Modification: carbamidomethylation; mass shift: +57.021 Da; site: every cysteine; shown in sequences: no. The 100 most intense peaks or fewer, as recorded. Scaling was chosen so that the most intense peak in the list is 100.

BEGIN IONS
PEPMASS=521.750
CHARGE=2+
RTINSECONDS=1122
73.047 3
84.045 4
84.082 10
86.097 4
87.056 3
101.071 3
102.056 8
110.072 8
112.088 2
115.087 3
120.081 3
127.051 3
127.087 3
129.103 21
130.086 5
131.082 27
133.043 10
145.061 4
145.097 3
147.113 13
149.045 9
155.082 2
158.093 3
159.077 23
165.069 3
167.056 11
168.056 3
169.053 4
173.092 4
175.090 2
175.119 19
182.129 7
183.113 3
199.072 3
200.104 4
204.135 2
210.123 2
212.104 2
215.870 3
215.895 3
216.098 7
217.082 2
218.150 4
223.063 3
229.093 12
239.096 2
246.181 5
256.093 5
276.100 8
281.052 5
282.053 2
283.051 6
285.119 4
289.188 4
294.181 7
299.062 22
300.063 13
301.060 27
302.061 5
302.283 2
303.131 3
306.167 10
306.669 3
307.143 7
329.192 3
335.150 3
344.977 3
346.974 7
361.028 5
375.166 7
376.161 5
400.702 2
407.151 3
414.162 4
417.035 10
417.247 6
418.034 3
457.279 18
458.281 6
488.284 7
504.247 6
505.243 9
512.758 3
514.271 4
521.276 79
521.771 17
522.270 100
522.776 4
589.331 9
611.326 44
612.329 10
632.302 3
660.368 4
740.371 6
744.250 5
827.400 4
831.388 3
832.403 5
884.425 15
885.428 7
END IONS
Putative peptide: SAGSEPANGPR - 99%
Modified residues: none
Calculated mass: 1041.4839 Da
Share of listed intensity explained: 25%
Cleavages seen: 7 of 10
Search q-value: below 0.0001
Protein's organism: Ectocarpus siliculosus
Stretches of unproven order: S1-A2, A7-N8, G9-P10
Peak labels: Imm-E-H2O 84.045, Imm-N 87.056, Imm-E 102.056, Imm-R-NH3 112.088, a2 131.082, y1-NH3 158.093, b2 159.077, y1 175.119, b3 216.098, b4-H2O 285.119, b4 303.131, y6++ 306.167, y6++ isotope 306.669, y3 329.192, b5-H2O 414.162, y5 514.271, y6 611.326, y6 isotope 612.329, y7 740.371, y8 827.400, y9 884.425, y9 isotope 885.428

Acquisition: The sample material stems from Ectocarpus siliculosus. The sample: strain: Ec32; material: histones from isolated nuclei; extract: acid-extracted histones, SDS-PAGE gel band, protease digest. Proteins were proteolysed with trypsin. The instrument was Q Exactive HF-X, and the fragmentation method was HCD.